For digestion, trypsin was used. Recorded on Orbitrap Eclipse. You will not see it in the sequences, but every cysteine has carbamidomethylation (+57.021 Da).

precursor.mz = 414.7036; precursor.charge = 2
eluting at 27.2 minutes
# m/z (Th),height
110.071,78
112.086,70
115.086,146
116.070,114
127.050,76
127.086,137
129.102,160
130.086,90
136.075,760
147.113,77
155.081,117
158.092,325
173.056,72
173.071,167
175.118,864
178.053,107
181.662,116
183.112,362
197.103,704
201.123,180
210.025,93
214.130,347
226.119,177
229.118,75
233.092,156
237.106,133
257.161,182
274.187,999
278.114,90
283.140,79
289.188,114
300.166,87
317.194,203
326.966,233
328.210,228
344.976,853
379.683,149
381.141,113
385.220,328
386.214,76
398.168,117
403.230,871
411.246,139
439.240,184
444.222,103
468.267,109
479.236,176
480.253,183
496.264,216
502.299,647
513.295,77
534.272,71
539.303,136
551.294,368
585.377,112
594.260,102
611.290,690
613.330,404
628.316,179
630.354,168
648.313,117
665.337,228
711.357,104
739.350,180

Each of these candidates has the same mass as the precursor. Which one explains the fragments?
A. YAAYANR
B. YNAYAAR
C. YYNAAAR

YNAYAAR, option B.

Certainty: 99%
What each peak is: y1 at 175.12; y3 at 317.19; y4 at 480.25; y5 at 551.29; y6 at 665.34; b2 at 278.11; y1-NH3 at 158.09; y3-NH3 at 300.17; y5-NH3 at 534.27; y6-NH3 at 648.31; imm R-NH3 at 112.09; imm Y at 136.08
Probable co-eluting peptide: GRPQGDQVEVR/3 at m/z 414.22, with b2 at 214.13; y2 at 274.19; y3 at 403.23; b4 at 439.24; b5 at 496.26; y4 at 502.30; b6 at 611.29; y5 at 630.35; b7 at 739.35